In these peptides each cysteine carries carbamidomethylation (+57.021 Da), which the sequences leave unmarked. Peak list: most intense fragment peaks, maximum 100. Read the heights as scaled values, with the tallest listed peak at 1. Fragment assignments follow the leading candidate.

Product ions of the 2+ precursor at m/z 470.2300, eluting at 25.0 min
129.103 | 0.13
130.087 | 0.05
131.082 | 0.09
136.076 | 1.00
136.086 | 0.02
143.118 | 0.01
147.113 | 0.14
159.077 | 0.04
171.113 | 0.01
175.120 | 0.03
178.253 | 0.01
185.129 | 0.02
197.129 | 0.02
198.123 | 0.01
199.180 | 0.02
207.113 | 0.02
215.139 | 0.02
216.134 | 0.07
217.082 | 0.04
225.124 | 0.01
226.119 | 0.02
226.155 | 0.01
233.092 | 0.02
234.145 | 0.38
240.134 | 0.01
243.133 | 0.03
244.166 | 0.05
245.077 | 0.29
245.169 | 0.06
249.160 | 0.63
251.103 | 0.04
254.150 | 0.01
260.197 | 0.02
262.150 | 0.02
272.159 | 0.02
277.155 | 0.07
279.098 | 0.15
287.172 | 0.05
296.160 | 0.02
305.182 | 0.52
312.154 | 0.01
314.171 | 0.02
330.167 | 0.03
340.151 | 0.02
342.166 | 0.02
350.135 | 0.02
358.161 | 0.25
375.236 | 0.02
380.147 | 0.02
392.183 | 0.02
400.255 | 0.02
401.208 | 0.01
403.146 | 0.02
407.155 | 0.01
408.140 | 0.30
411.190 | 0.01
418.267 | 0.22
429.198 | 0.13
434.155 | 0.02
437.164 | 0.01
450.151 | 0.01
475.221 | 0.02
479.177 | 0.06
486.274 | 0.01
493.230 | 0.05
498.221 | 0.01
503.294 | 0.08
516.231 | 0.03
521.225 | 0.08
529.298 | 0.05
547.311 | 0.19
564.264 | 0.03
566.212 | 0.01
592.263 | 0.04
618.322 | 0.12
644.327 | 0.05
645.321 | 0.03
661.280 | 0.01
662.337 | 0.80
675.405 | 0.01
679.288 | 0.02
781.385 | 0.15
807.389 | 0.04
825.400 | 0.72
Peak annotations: 175.120 [y1 +R]; 262.150 [y2 +S]; 375.236 [y3 +L]; 503.294 [y4 +Q]; 618.322 [y5 +D]; 781.385 [y6 +Y]; 159.077 [b2 +SA]; 437.164 [b4 +YD]; 486.274 [y4-NH3]; 661.280 [b6-NH3]; 131.082 [a2]; 136.076 [imm(Y)]
Proposed peptide: SAYDQLSR (99%)
Modified residues: none | Chemical formula: C39H62N12O15 | Monoisotopic mass: 938.4458 Da | Explained intensity: 20% | Bond coverage: 6 of 7 | Order not shown by the fragments: S1-A2
Probably mixed in: IYDEIASK (2+), giving 147.113 [y1]; 234.145 [y2]; 277.155 [b2]; 305.182 [y3]; 392.183 [b3]; 418.267 [y4]; 521.225 [b4]; 547.311 [y5]; 662.337 [y6]; 825.400 [y7]

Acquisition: Sample origin: Moorella thermoacetica ATCC 39073. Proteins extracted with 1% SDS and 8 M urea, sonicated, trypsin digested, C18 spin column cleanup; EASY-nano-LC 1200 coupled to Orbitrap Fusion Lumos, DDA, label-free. Sample conditions: strain: ATCC 39073. Proteins were proteolysed with trypsin. Mass spectrometer Orbitrap Fusion Lumos, fragmentation HCD.